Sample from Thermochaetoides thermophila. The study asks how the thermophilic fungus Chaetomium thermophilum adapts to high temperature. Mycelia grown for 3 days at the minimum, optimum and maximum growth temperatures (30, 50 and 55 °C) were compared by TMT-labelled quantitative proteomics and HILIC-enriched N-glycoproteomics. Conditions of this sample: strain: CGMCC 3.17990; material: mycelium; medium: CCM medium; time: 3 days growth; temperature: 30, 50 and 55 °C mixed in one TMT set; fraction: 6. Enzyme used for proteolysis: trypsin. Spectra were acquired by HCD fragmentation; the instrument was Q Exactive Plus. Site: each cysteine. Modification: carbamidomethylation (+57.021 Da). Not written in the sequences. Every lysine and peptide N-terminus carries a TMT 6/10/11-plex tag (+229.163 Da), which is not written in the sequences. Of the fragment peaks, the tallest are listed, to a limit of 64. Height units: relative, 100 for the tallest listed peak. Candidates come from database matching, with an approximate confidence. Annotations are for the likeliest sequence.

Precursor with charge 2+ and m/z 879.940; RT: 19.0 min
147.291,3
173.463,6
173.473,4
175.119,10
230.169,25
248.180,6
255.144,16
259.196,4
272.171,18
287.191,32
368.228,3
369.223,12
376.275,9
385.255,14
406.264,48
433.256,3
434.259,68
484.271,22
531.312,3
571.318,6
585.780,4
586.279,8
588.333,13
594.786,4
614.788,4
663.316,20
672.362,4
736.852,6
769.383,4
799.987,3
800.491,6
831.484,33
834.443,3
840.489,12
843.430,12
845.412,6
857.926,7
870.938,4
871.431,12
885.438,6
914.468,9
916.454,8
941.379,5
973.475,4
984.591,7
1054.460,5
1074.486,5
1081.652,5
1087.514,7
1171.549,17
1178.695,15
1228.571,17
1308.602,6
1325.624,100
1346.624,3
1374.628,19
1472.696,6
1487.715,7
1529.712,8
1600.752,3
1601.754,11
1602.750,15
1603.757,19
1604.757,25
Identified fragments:
- y1, 175.119
- y2, 272.171
- y3, 385.255
- y5, 571.318
- y6, 672.362
- y8, 843.430
- y9, 914.468
- y11, 1171.549
- y11++, 586.279
- y12, 1228.571
- y12++, 614.788
- y13, 1325.624
- y13++, 663.316
- y14, 1472.696
- y14++, 736.852
- b1, 287.191
- b2, 434.259
- b3, 531.312
- b4, 588.333
- b6, 845.412
- b7, 916.454
- b8, 973.475
- b9, 1087.514
- b12, 1374.628
- b13, 1487.715
- y2-NH3, 255.144
- y3-NH3, 368.228
- y7-NH3, 769.383
- y13-NH3, 1308.602
- a1, 259.196
- a2, 406.264
- a12, 1346.624
- p-H2O++, 870.938
- p-NH3++, 871.431
- whole tag, 230.169
Sequences that fit:
#1 GFPGPCAGNTGEIPR: confident, 99%
Modified residues: only the fixed ones
Intensity explained: 67%
Bond coverage: 12 of 14
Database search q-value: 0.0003
Protein: Beta-glucosidase cel3A (CTHT_0046670, G0S9P9)
Location: 121-135
Taxon: Chaetomium thermophilum
Precursor neutral mass: 1757.865 Da
Residues whose order the peaks leave open: P5-C6, G11-E12